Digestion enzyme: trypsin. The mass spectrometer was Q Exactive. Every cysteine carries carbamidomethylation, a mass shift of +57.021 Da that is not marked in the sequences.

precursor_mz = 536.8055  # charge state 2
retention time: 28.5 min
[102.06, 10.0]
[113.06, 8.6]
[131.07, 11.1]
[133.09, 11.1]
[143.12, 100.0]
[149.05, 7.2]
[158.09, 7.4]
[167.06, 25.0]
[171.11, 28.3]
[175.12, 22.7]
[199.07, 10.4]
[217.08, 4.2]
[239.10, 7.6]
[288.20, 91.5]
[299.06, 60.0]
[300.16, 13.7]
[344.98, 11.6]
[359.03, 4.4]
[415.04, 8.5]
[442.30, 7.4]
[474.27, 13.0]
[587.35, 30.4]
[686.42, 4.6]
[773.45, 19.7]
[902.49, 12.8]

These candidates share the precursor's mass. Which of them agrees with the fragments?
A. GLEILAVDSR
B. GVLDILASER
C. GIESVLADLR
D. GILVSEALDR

The answer is C. The matched b and y ions number 5 for A, 1 for B, 9 for C and 4 for D.

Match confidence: very strong
Peak labels: 143.12 a2, 288.20 y2, 587.35 y5, 171.11 b2, 175.12 y1, 773.45 y7, 300.16 b3, 474.27 y4, 902.49 y8, 199.07 ES-18 internal, 102.06 immonium E, 158.09 y1-17, 686.42 y6, 217.08 ES internal